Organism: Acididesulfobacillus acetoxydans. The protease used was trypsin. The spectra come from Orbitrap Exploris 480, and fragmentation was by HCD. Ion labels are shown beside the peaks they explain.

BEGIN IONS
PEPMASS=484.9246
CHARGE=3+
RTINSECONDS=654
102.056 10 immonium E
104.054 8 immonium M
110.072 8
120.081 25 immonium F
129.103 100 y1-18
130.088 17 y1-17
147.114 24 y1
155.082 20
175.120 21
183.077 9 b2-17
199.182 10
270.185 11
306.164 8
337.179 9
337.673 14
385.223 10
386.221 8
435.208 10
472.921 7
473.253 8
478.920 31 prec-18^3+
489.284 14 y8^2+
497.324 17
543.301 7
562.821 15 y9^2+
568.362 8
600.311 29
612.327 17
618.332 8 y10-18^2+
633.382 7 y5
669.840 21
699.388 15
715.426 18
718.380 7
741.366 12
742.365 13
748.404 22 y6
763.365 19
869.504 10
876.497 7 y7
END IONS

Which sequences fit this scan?
QAEFTKDMNLKK (prob. 99%)

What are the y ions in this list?
y1, y5, y6, y7, y8 and y9.